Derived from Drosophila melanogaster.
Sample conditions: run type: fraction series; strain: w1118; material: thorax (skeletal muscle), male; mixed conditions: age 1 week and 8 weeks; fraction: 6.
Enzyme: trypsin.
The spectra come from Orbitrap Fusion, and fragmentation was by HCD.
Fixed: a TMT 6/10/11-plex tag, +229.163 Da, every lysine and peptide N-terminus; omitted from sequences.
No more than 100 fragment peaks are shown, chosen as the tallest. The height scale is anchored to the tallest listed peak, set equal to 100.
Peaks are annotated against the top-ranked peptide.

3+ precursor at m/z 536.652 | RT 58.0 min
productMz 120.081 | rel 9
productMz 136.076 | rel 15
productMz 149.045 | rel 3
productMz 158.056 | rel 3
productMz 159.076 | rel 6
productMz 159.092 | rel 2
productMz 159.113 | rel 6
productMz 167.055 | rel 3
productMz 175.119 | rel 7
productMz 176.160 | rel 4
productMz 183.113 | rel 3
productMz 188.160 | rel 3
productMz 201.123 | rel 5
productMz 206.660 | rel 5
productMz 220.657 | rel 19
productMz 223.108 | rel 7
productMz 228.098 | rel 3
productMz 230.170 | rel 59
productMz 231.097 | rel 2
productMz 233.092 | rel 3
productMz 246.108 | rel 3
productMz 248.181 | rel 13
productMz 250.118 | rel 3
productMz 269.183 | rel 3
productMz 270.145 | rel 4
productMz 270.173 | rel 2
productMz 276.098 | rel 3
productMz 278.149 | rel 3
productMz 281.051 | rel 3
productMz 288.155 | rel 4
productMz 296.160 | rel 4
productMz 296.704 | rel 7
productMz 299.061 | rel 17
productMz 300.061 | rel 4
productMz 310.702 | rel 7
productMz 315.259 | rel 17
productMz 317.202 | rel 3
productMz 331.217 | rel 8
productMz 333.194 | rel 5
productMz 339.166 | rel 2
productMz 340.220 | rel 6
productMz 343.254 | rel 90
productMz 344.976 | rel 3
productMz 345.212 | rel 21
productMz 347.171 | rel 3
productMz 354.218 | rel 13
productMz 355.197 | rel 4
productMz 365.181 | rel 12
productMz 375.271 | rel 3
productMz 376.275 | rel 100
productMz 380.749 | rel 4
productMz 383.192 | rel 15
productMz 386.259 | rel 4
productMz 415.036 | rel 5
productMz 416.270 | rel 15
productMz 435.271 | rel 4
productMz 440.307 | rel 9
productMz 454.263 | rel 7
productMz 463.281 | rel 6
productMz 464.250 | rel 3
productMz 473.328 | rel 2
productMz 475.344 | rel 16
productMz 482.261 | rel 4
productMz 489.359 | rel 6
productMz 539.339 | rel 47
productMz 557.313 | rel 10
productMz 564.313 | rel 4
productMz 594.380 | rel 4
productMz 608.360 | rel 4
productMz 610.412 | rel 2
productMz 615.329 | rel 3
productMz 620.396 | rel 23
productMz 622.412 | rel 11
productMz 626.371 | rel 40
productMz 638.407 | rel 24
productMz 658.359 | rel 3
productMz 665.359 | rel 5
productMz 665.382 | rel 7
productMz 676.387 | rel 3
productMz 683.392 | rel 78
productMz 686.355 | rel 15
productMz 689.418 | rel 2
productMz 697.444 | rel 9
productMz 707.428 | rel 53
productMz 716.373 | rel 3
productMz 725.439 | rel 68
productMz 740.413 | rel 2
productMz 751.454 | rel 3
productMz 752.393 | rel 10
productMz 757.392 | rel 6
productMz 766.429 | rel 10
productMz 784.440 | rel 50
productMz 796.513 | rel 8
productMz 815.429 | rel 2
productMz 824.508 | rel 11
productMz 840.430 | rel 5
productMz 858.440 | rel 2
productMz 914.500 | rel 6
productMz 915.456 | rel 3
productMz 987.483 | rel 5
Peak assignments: 136.076 (immonium Y), 159.076 (int. TG), 183.113 (int. VT-H2O), 201.123 (int. VT), 228.098 (int. TGS-H2O), 230.170 (cleaved tag), 246.108 (int. TGS), 270.145 (int. TSV-H2O), 270.173 (y2^2+), 278.149 (int. PPT-H2O), 288.155 (int. TSV), 296.160 (int. PPT), 315.259 (a1), 333.194 (y4-H2O^2+), 343.254 (b1), 376.275 (y1), 383.192 (int. PPTS), 440.307 (b2), 482.261 (int. PPTSV), 539.339 (y2), 608.360 (y3-H2O), 610.412 (a4), 620.396 (b4-H2O), 626.371 (y3), 638.407 (b4), 665.382 (y4-H2O), 683.392 (y4), 697.444 (a5), 707.428 (b5-H2O), 725.439 (b5), 766.429 (y5-H2O), 784.440 (y5), 796.513 (a6), 824.508 (b6)
Putative peptide: IPPTSVTGSYK - 99%
Bonds covered: 9 of 10
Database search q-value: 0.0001
Taxon: Drosophila melanogaster
Neutral mass: 1606.934 Da
Residues the ladder does not order: P3-T4